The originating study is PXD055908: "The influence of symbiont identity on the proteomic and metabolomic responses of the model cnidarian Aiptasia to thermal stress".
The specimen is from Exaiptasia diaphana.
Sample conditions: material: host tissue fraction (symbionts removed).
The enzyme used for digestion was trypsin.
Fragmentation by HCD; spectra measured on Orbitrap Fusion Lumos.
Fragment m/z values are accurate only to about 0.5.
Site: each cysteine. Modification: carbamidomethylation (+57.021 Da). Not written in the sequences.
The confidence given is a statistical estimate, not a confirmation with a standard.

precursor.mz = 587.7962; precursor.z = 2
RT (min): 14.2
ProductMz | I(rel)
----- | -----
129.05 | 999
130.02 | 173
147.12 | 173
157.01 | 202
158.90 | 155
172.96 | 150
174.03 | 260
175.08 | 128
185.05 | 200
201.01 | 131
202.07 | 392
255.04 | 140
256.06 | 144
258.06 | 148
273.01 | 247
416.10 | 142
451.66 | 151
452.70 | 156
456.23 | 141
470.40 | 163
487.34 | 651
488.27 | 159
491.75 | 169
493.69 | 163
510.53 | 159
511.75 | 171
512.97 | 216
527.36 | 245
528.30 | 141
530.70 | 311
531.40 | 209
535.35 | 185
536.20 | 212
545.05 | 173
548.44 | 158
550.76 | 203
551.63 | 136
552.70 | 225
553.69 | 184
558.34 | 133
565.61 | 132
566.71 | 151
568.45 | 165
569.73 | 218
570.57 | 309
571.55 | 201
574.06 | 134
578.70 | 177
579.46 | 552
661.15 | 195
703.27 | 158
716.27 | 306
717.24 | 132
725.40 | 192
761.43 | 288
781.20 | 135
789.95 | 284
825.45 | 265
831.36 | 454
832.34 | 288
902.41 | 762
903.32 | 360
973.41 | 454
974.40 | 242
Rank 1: NSAADNDALRK
Assignment confidence: very high, 99%
Next best: n/a
Theoretical neutral mass: 1173.5738 Da
Bonds covered: 6 of 10
Protein match: Uncharacterized protein (A0A913WWE5)
Protein positions: 2302-2312
Taxon: Exaiptasia diaphana
Observed mass: 1173.578 Da
Fragment matches: y1-H2O 129.05; y1 147.12; a2 174.03; b2-NH3 185.05; b2 202.07; b3-H2O 255.04; b3-NH3 256.06; b3 273.01; y3 or y7++ 416.10; y8++ 451.66; y4 or y9++ 487.34; y10++ 530.70; p-H2O++ 578.70; y6 716.27; y6 isotope 717.24; y7 831.36; y7 isotope 832.34; y8 902.41; y8 isotope 903.32; y9 973.41; y9 isotope 974.40